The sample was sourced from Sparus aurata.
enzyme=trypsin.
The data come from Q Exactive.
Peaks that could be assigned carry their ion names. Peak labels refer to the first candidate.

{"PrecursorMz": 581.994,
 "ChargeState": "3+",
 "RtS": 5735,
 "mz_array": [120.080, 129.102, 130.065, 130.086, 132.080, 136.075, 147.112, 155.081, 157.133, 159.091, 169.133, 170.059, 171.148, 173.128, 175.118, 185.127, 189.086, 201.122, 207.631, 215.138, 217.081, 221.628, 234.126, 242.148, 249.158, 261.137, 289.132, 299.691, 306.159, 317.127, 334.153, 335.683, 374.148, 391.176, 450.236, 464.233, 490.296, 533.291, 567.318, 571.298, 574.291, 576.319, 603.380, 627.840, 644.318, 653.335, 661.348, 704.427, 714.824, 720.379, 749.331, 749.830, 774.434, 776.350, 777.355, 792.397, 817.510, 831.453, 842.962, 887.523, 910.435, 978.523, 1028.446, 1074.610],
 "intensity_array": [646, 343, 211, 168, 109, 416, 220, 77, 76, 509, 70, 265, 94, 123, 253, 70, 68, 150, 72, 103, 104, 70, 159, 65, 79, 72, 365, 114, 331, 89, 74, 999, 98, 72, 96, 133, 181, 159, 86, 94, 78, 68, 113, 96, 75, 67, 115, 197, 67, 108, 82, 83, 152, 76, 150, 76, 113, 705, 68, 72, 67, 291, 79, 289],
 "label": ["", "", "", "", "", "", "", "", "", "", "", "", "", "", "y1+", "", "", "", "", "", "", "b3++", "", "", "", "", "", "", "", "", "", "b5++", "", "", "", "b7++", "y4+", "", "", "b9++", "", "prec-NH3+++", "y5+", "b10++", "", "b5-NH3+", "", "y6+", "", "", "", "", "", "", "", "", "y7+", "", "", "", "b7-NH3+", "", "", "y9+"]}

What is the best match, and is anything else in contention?
RRELDQELTILTTR (very high, 99%)